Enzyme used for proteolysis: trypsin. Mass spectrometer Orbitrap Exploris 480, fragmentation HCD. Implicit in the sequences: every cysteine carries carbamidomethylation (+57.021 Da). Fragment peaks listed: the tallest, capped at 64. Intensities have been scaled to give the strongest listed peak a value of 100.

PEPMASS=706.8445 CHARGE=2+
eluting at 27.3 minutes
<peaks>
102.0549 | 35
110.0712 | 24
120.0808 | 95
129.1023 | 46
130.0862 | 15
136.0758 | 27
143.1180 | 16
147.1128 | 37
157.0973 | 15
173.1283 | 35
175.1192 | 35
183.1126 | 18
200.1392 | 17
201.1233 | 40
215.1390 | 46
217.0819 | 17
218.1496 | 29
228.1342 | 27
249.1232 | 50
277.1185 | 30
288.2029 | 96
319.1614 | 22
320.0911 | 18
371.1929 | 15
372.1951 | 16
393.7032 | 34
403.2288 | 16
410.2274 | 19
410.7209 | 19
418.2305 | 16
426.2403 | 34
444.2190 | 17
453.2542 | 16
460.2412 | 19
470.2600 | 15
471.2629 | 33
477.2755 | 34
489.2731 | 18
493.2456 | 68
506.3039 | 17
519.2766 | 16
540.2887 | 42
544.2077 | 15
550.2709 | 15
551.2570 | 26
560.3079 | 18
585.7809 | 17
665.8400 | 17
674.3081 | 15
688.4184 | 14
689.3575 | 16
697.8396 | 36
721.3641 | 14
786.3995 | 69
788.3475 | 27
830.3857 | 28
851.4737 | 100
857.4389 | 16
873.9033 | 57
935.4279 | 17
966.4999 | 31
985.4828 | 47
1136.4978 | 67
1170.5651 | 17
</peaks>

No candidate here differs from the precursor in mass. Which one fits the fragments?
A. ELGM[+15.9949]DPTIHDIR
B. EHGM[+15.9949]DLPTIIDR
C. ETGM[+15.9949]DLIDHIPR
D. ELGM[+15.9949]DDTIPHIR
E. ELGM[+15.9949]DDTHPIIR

A: ELGM[+15.9949]DPTIHDIR. Ion matches (b and y): 9 for A, 2 for B, 1 for C, 7 for D and 7 for E.

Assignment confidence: secure, 99%
Peak annotations: y1 +R (175.1192) | y2 +I (288.2029) | y3 +D (403.2288) | y4 +H (540.2887) | y7 +PTI (851.4737) | y7^2 (426.2403) | y8 +D (966.4999) | y10 +GM[+15.9949] (1170.5651) | y10^2 (585.7809) | b5-H2O (544.2077) | a1 (102.0549) | a2 (215.1390) | parent-H2O^2 (697.8396) | int GM[+15.9949]D (320.0911) | H immonium (110.0712)